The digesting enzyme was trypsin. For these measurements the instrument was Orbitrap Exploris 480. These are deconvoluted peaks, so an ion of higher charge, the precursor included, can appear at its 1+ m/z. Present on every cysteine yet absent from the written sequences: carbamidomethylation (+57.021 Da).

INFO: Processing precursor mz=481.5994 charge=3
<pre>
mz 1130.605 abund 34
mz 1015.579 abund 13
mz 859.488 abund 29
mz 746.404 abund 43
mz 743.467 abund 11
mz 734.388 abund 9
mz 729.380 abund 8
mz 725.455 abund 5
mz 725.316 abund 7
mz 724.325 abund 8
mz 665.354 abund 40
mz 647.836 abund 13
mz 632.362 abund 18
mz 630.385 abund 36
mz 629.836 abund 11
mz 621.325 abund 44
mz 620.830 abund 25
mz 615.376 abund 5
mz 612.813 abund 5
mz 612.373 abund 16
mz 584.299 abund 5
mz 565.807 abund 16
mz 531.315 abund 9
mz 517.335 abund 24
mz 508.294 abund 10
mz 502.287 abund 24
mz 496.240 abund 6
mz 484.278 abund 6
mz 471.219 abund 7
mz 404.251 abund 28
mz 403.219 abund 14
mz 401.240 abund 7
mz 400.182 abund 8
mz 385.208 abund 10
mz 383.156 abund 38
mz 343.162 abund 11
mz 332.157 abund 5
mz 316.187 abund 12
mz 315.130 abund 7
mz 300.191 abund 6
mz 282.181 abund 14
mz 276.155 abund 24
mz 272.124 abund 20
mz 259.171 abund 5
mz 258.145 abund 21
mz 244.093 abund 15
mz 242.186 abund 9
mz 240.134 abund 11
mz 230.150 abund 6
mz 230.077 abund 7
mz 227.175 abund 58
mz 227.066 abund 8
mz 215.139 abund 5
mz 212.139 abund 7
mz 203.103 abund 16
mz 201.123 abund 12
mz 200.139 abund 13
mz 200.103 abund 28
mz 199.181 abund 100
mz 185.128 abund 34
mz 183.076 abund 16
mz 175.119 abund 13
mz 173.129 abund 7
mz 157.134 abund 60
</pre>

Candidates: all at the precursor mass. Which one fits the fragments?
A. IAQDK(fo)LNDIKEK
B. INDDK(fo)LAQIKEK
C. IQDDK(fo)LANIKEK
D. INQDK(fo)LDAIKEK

Option A, IAQDK(fo)LNDIKEK.

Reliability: high, 90%
Fragment assignments: 276.155: y2, 404.251: y3, 517.335: y4, 259.171: y4^2, 632.362: y5, 746.404: y6, 859.488: y7, 1015.579: y8, 508.294: y8^2, 1130.605: y9, 565.807: y9^2, 629.836: y10^2, 665.354: y11^2, 185.128: b2, 584.299: b5, 258.145: y2-H2O, 729.380: y6-NH3, 620.830: y10-H2O^2, 621.325: y10-NH3^2, 157.134: a2, 200.103: AQ internal, 230.077: ND internal, 242.186: IK internal, 244.093: QD internal, 272.124: DK(fo) internal, 315.130: AQD internal, 343.162: LND internal, 385.208: DK(fo)L internal, 400.182: QDK(fo) internal, 471.219: AQDK(fo) internal